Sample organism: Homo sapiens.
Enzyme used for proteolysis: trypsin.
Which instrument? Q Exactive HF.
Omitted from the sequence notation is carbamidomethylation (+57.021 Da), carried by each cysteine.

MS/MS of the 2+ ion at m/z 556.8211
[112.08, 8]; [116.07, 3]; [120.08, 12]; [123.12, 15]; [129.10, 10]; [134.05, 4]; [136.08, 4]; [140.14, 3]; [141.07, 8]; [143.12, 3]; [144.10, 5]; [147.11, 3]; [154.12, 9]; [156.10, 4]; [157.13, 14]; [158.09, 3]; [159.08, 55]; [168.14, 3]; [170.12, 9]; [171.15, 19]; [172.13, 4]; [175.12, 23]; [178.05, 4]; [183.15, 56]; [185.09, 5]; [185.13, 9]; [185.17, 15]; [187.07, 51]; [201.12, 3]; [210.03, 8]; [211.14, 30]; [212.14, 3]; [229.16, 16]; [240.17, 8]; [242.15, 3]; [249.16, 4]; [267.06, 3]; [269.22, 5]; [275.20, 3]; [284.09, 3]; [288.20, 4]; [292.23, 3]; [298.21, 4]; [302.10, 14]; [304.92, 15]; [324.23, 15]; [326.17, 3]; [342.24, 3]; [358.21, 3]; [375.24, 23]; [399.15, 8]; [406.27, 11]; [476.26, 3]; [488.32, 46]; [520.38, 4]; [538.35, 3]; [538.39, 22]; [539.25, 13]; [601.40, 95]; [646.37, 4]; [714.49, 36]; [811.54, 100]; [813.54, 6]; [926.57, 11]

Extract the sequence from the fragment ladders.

The precursor has m/z 556.8211 and charge 2+, which gives a neutral mass of 1111.628 Da.

y-ion series, C-terminus onward, starting at 19.018 (water plus a proton):
y1 175.12: +156.10 = R
y2 288.20: +113.08 = L/I
y3 375.24: +87.04 = S
y4 488.32: +113.08 = L/I
y5 601.40: +113.08 = L/I
y6 714.49: +113.09 = L/I
y7 811.54: +97.05 = P
y8 926.57: +115.03 = D
Step from the last y ion to MH+: 186.06 = possibly W, or A + D, or E + G (order not shown)

Series: b; read from: N-terminus; start: a proton (1.007):
b? 187.07: +186.06 = possibly W, or A + D, or E + G (order not shown)
b? 302.10: +115.03 = D
b? 399.15: +97.05 = P

The steps fix [186.06]DPLLLSLR, where a mass stands for residues that they leave open. Leu and Ile weigh the same, so both are written L.

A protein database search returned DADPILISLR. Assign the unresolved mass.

186.06 Da is DA, whose residues add up to 186.064.
Whole peptide: calculated 1111.624 Da, measured 1111.628.

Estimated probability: 99%
Peak identities: y1-NH3+ = 158.09 | a2+ = 159.08 | y1+ = 175.12 | internal PI-CO = 183.15 | b2+ = 187.07 | internal IS = 201.12 | internal PI = 211.14 | b3-H2O+ = 284.09 | y2+ = 288.20 | b3+ = 302.10 | internal PIL = 324.23 | internal DPI = 326.17 | y3-NH3+ = 358.21 | y3+ = 375.24 | b4+ = 399.15 | y7++ = 406.27 | y4+ = 488.32 | y5+ = 601.40 | y6+ = 714.49 | y7+ = 811.54 | y8+ = 926.57